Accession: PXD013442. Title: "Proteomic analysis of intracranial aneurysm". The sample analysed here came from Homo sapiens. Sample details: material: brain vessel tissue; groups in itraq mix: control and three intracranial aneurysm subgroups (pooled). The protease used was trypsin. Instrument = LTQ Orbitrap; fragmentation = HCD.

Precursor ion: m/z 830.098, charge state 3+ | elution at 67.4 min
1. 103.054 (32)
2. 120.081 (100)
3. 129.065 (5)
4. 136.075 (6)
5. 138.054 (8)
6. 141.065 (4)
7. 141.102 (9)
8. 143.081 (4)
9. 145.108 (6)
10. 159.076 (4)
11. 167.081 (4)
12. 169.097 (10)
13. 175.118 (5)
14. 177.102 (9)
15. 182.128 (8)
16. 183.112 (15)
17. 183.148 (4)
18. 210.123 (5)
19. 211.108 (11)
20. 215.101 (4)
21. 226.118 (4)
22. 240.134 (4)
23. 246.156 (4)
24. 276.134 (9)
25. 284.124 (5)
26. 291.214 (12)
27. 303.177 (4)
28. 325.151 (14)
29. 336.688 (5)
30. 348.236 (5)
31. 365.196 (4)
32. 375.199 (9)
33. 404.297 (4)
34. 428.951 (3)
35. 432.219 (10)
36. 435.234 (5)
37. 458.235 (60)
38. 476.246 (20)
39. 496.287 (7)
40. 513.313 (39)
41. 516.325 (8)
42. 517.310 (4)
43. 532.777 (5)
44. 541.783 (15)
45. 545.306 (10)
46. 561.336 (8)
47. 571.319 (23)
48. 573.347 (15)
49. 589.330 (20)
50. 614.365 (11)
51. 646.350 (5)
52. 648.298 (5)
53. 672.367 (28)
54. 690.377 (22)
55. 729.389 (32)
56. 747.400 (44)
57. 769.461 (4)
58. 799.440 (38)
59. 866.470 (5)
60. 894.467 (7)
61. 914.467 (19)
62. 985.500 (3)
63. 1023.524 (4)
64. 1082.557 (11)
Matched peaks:
ion	m/z
imm(F)	120.08
b3-H2O	458.24
b6	747.40
y4	513.31
y7	799.44
b6-H2O	729.39
b5-H2O	672.37
b4-H2O	571.32
b5	690.38
b3	476.25
b4	589.33
y8	914.47
y10(2+)	541.78
y10	1082.56
y5	614.37
internal PA	169.10
internal PA-CO	141.10
internal FQ	276.13
b2	375.20
a4	561.34
b7	894.47
y4-NH3	496.29
intact tag	145.11
y1	175.12
a7	866.47
internal PAN(deam)	284.12
y10-H2O(2+)	532.78
b1	246.16
internal TG	159.08
y2	303.18
internal TG-H2O	141.07
internal VD	215.10
y9	985.50
Top hit: (itraq4)-TETITGFQVDAVPAN(deam)GQTPIQR (99%)
Modifications: an iTRAQ 4-plex tag on the N-terminus and deamidation on N15
Elemental formula: C105[13C]3H174N29[15N]O37
Explained intensity: 71%
From protein: Fibronectin (FN1, P02751)
Residues: 1929-1950
Species: Homo sapiens